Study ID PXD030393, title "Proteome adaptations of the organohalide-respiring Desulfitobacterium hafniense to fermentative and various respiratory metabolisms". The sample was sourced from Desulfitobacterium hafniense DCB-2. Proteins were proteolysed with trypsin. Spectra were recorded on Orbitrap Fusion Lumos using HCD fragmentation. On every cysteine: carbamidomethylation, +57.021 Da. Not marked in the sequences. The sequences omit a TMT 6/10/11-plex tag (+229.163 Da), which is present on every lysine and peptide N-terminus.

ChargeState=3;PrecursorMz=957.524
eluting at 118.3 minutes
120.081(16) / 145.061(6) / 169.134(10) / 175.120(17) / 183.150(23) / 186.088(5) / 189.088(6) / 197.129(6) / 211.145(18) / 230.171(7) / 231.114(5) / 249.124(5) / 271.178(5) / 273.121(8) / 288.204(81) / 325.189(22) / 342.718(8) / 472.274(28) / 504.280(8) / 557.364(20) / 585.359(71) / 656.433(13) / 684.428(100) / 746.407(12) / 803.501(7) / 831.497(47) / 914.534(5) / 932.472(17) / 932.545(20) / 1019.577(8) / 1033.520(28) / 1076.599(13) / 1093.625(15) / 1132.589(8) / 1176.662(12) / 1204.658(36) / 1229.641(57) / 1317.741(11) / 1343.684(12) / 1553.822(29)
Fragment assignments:
* 120.081 = F immonium
* 145.061 = int(SG)
* 169.134 = int(PV-CO)
* 175.120 = y1
* 183.150 = int(LP-CO)
* 186.088 = int(GQ)
* 189.088 = int(TS)
* 197.129 = int(PV)
* 211.145 = int(LP)
* 230.171 = tag ion
* 231.114 = int(FT-H2O)
* 249.124 = int(FT)
* 271.178 = y2-NH3
* 273.121 = int(SGQ)
* 288.204 = y2
* 325.189 = int(PLN)
* 472.274 = b3
* 504.280 = y4
* 557.364 = a4
* 585.359 = b4
* 656.433 = a5
* 684.428 = b5
* 746.407 = y6
* 803.501 = a6
* 831.497 = b6
* 914.534 = b7-H2O
* 932.472 = y8
* 932.545 = b7
* 1019.577 = b8
* 1033.520 = y9
* 1076.599 = b9
* 1132.589 = y10
* 1176.662 = a10
* 1204.658 = b10
* 1229.641 = y11
* 1317.741 = b11
* 1343.684 = y12
* 1553.822 = y14
Top hit: AGNLVFTSGQLPLNPVTGELETDIR
Match confidence: very strong, 99%
Modifications: only the fixed ones | Intensity explained: 97% | Bond coverage: 18 of 24 | Species: Desulfitobacterium hafniense | Order not fixed by the main ion series: A1-N3, P12-L13, G18-E19, L20-E21, T22-D23